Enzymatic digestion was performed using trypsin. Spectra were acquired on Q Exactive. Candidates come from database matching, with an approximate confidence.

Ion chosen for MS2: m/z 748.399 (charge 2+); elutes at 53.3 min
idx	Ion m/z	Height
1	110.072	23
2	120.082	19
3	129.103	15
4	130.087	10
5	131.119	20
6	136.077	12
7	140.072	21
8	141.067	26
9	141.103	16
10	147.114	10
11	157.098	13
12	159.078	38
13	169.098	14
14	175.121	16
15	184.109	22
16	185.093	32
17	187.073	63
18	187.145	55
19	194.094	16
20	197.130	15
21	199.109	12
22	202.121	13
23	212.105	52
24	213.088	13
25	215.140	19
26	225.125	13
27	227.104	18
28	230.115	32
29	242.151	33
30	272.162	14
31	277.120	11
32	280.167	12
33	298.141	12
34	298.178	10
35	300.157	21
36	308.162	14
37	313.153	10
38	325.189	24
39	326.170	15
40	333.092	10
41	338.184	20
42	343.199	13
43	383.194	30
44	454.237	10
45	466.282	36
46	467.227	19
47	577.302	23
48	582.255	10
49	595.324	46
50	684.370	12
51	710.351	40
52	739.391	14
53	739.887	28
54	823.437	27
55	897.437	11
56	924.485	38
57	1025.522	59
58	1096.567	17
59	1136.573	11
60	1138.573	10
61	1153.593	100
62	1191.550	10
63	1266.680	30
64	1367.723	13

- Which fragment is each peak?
  147.114 y1 +K
466.282 y3 +YR
595.324 y4 +E
710.351 y5 +D
823.437 y6 +L
924.485 y7 +T
1096.567 y9 +AT
1153.593 y10 +G
577.302 y10++
1266.680 y11 +I
1367.723 y12 +T
684.370 y12++
230.115 b2 +QT
343.199 b3 +I
129.103 y1-H2O
130.087 y1-NH3
1136.573 y10-NH3
212.105 b2-H2O
213.088 b2-NH3
325.189 b3-H2O
326.170 b3-NH3
383.194 b4-NH3
454.237 b5-NH3
202.121 a2
739.391 prec-H2O++
739.887 prec-NH3++
187.145 int. TI-CO
197.130 int. TI-H2O
215.140 int. TI
242.151 int. IGA
272.162 int. TIG
136.077 Imm-Y

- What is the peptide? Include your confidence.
  QTIGATTLDEYRK
Confidence in the match: high, 99%
Competing matches: none found

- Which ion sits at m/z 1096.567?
  m/z 1096.567 is assigned as y9, that is, the last 9 residues (ATTLDEYRK), charge 1+.

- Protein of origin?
  ATP-dependent Clp protease ATP-binding subunit ClpC1 (clpC1, A0R574), residues 318 to 330.

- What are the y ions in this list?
  y1, y3, y4, y5, y6, y7, y9, y10, y11 and y12.

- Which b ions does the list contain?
  b2 and b3.